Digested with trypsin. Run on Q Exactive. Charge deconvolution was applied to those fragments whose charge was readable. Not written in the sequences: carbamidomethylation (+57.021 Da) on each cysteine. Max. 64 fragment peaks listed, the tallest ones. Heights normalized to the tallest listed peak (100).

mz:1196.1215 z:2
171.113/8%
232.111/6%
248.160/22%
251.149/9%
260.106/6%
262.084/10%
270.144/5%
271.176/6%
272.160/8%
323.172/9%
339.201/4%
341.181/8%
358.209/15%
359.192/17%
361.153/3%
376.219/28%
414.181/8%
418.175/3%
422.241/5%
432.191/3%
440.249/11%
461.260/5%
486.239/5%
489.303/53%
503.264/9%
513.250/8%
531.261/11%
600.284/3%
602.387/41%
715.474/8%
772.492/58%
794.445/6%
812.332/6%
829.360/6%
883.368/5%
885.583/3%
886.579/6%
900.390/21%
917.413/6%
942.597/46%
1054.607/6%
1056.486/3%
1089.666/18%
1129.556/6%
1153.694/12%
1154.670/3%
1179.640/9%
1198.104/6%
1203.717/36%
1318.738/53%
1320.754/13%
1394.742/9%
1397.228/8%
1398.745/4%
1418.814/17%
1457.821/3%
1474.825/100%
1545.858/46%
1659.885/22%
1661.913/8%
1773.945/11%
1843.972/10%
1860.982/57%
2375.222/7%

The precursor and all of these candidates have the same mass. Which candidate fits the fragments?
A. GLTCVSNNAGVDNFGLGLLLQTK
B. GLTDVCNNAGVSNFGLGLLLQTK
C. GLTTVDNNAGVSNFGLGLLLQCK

Answer: A (GLTCVSNNAGVDNFGLGLLLQTK). b and y ions matched in the spectrum: 20 for A, 12 for B and 4 for C.

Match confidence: confident
Labelled peaks:
248.160  y2
376.219  y3
489.303  y4
602.387  y5
715.474  y6
772.492  y7
885.583  y8
942.597  y9
1089.666  y10
1203.717  y11
1318.738  y12
1474.825  y14
1545.858  y15
1773.945  y17
1860.982  y18
171.113  b2
272.160  b3
432.191  b4
531.261  b5
917.413  b9
358.209  y3-18
359.192  y3-17
414.181  b4-18
513.250  b5-18
600.284  b6-18
900.390  b9-17
1056.486  b11-17
503.264  a5
232.111  internal CV-28
260.106  internal CV
262.084  internal TC
361.153  internal TCV